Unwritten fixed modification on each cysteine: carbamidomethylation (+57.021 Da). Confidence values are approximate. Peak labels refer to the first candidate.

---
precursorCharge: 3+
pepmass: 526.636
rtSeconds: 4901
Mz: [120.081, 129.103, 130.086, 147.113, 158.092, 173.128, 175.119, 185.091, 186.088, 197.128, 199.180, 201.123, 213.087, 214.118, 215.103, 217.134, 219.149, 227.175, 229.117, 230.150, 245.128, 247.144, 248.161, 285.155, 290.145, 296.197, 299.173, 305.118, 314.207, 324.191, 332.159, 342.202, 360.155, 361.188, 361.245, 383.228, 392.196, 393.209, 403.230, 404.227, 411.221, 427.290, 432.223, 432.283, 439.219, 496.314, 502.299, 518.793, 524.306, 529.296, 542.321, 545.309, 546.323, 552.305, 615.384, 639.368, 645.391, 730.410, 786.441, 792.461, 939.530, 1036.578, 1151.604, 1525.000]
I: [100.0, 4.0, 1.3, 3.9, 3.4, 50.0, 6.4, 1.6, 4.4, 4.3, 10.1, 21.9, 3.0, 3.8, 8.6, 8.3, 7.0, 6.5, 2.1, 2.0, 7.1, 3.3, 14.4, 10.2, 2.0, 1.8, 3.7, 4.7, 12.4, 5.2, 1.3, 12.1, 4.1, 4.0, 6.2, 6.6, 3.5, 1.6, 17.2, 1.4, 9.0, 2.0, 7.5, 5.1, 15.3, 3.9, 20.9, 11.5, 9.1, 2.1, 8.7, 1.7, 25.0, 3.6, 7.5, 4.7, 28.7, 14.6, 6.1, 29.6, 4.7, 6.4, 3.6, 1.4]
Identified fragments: 147.113 -> y1 +K; 248.161 -> y2 +T; 361.245 -> y3 +I; 432.283 -> y4 +A; 546.323 -> y5 +N; 645.391 -> y6 +V; 792.461 -> y7 +F; 939.530 -> y8 +F; 1036.578 -> y9 +P; 518.793 -> y9 2+; 1151.604 -> y10 +D; 201.123 -> b2 +SL; 314.207 -> b3 +L; 427.290 -> b4 +L; 542.321 -> b5 +D; 639.368 -> b6 +P; 786.441 -> b7 +F; 129.103 -> y1-H2O; 130.086 -> y1-NH3; 230.150 -> y2-H2O; 529.296 -> y5-NH3; 296.197 -> b3-H2O; 524.306 -> b5-H2O; 173.128 -> a2; 158.092 -> int NA-CO; 185.091 -> int DP-CO; 186.088 -> int NA; 199.180 -> int LL-CO; 213.087 -> int DP; 214.118 -> int VN; 217.134 -> int PF-CO; 219.149 -> int FV-CO; 227.175 -> int LL; 229.117 -> int LD; 245.128 -> int PF; 247.144 -> int FV; 285.155 -> int VNA; 299.173 -> int NAI; 342.202 -> int LLD; 360.155 -> int DPF; 361.188 -> int FVN; 392.196 -> int PFF; 432.223 -> int FVNA; 120.081 -> Imm-F
ID: SLLLDPFFVNAITK
Confidence: secure
PTMs: none
Calculated monoisotopic mass: 1576.8865 Da
Intensity explained: 77%
Bond coverage: 12 of 13
Taxon: Psylliodes chrysocephalus
Measured neutral mass: 1576.886 Da
Residues whose order the peaks leave open: S1-L2

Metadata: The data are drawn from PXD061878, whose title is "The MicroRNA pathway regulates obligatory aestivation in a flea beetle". Sample source (organism): Psylliodes chrysocephalus. Experimental condition: material: whole body, adult females (pool of 4). Proteins were digested with trypsin. MS/MS on Q Exactive, fragmentation by HCD.